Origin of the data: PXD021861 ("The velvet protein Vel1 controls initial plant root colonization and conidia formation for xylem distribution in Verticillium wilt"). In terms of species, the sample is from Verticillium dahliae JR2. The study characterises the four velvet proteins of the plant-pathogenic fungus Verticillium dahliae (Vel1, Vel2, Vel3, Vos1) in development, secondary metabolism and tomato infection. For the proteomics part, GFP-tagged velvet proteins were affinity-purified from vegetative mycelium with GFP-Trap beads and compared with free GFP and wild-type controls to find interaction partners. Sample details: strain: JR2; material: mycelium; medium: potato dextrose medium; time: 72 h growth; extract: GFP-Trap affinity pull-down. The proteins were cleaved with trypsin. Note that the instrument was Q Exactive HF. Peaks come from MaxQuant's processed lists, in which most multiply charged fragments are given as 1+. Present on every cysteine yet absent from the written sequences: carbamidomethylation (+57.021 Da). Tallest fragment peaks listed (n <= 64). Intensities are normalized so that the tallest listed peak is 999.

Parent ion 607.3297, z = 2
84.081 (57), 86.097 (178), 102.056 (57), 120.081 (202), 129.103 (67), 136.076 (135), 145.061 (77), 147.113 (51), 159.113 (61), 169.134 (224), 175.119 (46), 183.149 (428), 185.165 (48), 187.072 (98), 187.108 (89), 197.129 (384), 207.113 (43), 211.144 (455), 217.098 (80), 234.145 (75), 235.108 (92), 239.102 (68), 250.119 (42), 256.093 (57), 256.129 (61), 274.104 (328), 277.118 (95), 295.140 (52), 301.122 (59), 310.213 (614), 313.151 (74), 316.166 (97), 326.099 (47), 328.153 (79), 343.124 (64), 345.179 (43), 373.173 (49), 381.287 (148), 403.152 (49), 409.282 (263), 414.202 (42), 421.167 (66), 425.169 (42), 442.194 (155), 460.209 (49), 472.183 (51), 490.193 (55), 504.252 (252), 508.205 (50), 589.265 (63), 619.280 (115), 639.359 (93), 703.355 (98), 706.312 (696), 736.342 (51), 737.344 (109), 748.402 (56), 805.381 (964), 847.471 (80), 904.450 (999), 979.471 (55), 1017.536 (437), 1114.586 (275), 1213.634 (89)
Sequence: VPIVVSDNASGR
Confidence: 99%
Modifications: none
Formula: C51H88N16O18
Calculated mass: 1212.6463 Da
Explained intensity: 66%
Backbone bonds with an ion: 8 of 11
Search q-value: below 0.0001
Taxon: Verticillium dahliae
Observed mass: 1212.645 Da
Order taken from the database: N8-G11
Assigned peaks: 86.097 immonium L/I, 145.061 int. SG, 159.113 int. VS-CO, 169.134 a2, 175.119 y1, 183.149 int. PI-CO, 187.108 int. VS, 197.129 b2, 211.144 int. PI, 310.213 b3, 381.287 a4, 409.282 b4, 504.252 y5, 619.280 y6, 706.312 y7, 805.381 y8, 904.450 y9, 1017.536 y10, 1114.586 y11